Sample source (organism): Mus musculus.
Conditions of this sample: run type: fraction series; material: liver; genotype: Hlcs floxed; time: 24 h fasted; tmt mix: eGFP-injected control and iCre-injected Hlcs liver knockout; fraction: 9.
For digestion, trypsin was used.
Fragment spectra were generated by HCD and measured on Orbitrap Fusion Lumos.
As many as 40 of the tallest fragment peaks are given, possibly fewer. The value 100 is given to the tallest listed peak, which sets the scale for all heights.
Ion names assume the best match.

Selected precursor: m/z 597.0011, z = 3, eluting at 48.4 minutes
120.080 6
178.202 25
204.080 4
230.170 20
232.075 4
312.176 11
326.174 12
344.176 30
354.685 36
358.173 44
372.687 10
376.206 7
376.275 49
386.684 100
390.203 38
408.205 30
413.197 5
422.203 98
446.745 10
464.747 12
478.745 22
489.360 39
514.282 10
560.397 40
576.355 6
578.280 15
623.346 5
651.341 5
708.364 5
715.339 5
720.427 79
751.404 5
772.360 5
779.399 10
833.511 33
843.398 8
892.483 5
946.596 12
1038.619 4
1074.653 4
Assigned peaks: 376.275 -> y1 | 489.360 -> y2 | 560.397 -> y3 | 720.427 -> y4 | 833.511 -> y5 | 946.596 -> y6 | 1074.653 -> y8 | 578.280 -> b4 | 715.339 -> b5 | 358.173 -> b5²⁺ | 772.360 -> b6 | 386.684 -> b6²⁺ | 843.398 -> b7 | 422.203 -> b7²⁺ | 478.745 -> b8²⁺ | 514.282 -> b4-CH4SO | 651.341 -> b5-CH4SO | 708.364 -> b6-CH4SO | 779.399 -> b7-CH4SO | 413.197 -> b7-H2O²⁺ | 892.483 -> b8-CH4SO | 204.080 -> internal C[Carbamidomethyl]A-CO | 232.075 -> internal C[Carbamidomethyl]A | 230.170 -> intact tag
Best match: [TMT6plex]-SM[Oxidation]GGHGALIC[Carbamidomethyl]ALK[TMT6plex] (prob. 99%)
Theoretical neutral mass: 1787.9792 Da | Matched intensity: 71% | Bonds covered: 9 of 12 | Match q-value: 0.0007 | Species: Mus musculus | Cleavage: one end was not made by the enzyme | Residues whose order the peaks leave open: S1-G4